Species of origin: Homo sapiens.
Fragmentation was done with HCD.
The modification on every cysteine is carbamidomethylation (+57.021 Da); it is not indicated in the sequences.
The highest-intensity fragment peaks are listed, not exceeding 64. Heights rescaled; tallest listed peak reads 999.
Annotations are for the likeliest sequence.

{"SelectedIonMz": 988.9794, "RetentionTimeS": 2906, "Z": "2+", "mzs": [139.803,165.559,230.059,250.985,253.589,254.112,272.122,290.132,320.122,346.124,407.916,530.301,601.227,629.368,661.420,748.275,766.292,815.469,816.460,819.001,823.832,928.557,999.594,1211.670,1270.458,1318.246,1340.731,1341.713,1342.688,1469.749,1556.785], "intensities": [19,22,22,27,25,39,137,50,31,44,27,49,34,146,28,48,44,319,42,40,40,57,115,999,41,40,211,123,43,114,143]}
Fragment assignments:
  530.301 y4+
  629.368 y5+ +V
  815.469 y7+ +SV
  928.557 y8+ +L
  999.594 y9+ +A
  1211.670 y11+ +PD
  1340.731 y12+ +E
  1469.749 y13+ +E
  1556.785 y14+ +S
  290.132 b3+ +TST
  766.292 b7+
  272.122 b3-H2O+
  748.275 b7-H2O+
  346.124 internal SEE
Possible identities:
1. TSTMSEEPDALSVVNQLR (confidence 99%)
Formula: C81H137N23O32S
Calculated mass: 1975.9521 Da
Precursor mass error: -4.0 ppm
Intensity explained: 79%
Cleavages seen: 10 of 17
Species: Homo sapiens
Observed mass: 1975.944 Da
Residues whose order the peaks leave open: T1-T3, P8-D9, S12-V13, N15-R18